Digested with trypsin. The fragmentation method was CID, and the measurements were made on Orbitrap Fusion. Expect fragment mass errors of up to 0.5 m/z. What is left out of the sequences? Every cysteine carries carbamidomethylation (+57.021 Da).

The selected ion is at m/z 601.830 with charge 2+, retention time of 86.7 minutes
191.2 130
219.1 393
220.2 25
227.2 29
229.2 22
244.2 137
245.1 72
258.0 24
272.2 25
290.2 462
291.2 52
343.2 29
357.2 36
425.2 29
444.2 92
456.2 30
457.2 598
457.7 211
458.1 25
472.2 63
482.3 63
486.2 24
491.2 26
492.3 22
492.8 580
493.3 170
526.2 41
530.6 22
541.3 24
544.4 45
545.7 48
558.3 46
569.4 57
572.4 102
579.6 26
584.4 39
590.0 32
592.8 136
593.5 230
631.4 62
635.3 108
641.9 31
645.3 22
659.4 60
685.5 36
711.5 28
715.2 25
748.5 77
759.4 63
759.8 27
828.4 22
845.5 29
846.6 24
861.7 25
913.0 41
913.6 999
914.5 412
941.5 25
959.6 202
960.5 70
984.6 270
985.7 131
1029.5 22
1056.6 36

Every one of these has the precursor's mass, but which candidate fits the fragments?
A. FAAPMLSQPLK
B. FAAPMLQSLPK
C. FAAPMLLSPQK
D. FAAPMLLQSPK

FAAPMLQSLPK, listed as B.

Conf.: firm
Peak identities:
- 191.2: a2
- 219.1: b2
- 227.2: y2-NH3
- 244.2: y2
- 272.2: b3-H2O
- 290.2: b3
- 357.2: y3
- 444.2: y4
- 457.2: y8++
- 492.8: y9++
- 572.4: y5
- 592.8: prec-H2O++
- 631.4: b6
- 685.5: y6
- 759.4: b7
- 828.4: b8-H2O
- 913.6: y8
- 914.5: y8 13C
- 941.5: b9-H2O
- 959.6: b9
- 960.5: b9 13C
- 984.6: y9
- 985.7: y9 13C
- 1056.6: b10